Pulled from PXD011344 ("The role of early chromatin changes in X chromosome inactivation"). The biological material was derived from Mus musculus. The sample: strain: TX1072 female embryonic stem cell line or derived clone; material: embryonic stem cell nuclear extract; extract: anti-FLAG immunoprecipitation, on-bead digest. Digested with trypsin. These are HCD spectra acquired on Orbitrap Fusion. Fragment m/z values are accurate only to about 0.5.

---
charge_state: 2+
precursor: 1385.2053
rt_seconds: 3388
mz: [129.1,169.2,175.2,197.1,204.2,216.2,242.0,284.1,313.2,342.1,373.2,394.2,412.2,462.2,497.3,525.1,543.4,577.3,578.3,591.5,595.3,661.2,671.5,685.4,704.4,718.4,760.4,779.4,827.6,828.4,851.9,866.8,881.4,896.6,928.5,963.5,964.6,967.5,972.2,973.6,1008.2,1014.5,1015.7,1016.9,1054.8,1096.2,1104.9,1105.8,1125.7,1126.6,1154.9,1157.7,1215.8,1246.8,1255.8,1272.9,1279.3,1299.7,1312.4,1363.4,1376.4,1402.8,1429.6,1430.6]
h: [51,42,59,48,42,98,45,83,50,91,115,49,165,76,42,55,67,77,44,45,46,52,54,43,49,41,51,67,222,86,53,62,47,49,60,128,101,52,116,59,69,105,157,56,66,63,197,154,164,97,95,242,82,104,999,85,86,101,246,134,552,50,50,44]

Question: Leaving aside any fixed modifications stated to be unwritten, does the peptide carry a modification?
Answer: Modifications to report: none.

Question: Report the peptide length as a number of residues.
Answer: Length: 25 residues.

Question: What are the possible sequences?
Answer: GTTPVSKPLEDIEARPDMQLESDLK 0.99

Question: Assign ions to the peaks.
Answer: y(22)^2 or b(23)^2 at 1255.8, parent-H2O^2 at 1376.4, b(24)^2 at 1312.4, y(20)^2 or y(10)-H2O at 1157.7, b(11) at 1125.7, y(8) at 963.5, y(22)-H2O^2 or b(23)-H2O^2 at 1246.8, y(8)+i at 964.6, b(11)+i at 1126.6, b(21)^2 at 1154.9, y(4) at 462.2, b(6) at 543.4, b(6)-H2O at 525.1, b(7) at 671.5, y(1)-H2O at 129.1, y(12) at 1402.8, y(6) at 704.4, b(9) at 881.4, y(5) at 591.5

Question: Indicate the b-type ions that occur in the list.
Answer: b6, b7, b9, b11, b21 and b24.

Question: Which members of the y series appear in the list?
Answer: y4, y5, y6, y8 and y12.

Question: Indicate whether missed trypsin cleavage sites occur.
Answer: Zero missed sites.

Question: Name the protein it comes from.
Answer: Supervillin (Svil, Q8K4L3), residues 1198 to 1222.